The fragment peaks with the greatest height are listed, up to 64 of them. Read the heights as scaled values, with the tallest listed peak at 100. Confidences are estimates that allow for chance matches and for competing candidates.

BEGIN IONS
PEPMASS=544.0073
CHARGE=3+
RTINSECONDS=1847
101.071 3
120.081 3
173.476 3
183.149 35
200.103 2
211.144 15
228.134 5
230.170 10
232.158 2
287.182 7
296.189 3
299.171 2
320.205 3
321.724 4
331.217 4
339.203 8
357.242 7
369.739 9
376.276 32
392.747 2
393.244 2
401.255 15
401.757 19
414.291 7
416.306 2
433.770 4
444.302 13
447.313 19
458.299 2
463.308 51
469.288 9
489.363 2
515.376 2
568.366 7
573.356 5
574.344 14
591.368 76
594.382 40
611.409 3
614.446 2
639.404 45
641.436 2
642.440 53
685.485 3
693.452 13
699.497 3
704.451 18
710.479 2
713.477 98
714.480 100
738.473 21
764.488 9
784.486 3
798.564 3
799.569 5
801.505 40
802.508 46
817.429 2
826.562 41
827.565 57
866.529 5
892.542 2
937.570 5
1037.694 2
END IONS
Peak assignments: 376.276 y1 +K[+229.1629] | 447.313 y2 +A | 594.382 y3 +F | 693.452 y4 +V | 764.488 y5 +A | 892.542 y6 +Q | 414.291 b2 +[+229.1629]-LA | 568.366 b4 +PG | 639.404 b5 +A | 738.473 b6 +V | 866.529 b7 +Q | 937.570 b8 +A | 611.409 a5 | 710.479 a6 | 228.134 int(GAV) | 299.171 int(AVQ) | 101.071 Q immonium | 120.081 F immonium | 230.170 intact tag
Best candidate: [+229.1629]-LAPGAVQAVFAK[+229.1629] (confident)
Elemental formula: C71[13C]8H130N16[15N]2O18
Precursor error: -1.2 ppm
Intensity explained: 23%
Bonds covered: 9 of 11
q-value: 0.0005
Precursor neutral mass: 1629.000 Da
Residues whose order the peaks leave open: L1-A2, P3-G4
Another precursor seems to contribute: [+229.1629]-TIVVALPIQSK[+229.1629], 3+, precursor 543.02. Ions: 444.302 b2 | 463.308 y2 | 591.368 y3 | 642.440 b4 | 704.451 y4 | 713.477 b5 | 801.505 y5 | 826.562 b6

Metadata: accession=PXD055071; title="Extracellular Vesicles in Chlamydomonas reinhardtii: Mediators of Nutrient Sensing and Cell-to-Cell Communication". The biological material was derived from Chlamydomonas reinhardtii. Sample conditions: material: extracellular vesicles from culture medium. The enzyme used for digestion was trypsin. Spectra were recorded on Orbitrap Fusion using HCD fragmentation.